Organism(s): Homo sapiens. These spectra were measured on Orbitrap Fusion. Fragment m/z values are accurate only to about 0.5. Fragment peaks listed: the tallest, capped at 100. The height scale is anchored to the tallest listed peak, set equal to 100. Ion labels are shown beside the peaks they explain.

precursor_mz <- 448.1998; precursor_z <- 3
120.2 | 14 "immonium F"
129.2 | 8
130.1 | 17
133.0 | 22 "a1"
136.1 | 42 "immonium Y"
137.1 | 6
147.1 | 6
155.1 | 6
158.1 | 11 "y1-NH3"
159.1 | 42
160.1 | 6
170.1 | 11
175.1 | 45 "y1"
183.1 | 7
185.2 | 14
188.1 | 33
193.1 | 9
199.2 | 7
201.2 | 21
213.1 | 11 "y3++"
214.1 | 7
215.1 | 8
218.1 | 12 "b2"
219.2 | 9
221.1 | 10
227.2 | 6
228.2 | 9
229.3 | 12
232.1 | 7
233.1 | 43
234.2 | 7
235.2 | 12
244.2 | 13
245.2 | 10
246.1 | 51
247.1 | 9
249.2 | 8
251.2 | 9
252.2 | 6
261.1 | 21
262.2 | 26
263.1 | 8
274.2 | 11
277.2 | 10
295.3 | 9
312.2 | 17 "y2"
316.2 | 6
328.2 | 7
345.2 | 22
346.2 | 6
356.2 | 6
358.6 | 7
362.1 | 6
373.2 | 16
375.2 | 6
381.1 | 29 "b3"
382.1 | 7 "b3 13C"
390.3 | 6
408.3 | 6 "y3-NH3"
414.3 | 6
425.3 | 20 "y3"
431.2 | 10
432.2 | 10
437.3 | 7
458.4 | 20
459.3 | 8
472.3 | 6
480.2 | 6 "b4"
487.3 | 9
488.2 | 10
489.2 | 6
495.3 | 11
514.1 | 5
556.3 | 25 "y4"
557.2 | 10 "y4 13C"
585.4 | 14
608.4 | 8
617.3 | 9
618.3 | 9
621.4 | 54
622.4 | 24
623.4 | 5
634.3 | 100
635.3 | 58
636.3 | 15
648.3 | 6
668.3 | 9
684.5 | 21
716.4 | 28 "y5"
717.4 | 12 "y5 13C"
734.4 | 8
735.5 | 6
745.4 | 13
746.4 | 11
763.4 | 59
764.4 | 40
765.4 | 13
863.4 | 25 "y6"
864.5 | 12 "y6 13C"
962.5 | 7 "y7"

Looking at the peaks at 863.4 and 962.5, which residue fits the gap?
With a residue mass of 99.1, valine (V) matches the gap of 99.1.

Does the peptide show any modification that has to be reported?
Modified: yes (carbamidomethylation on C1 and carbamidomethylation on C6).

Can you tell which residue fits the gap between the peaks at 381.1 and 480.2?
Peak-to-peak difference 99.1; matches valine (V), residue mass 99.1.

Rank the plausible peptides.
C(cam)GYVFC(cam)MLHR (confident)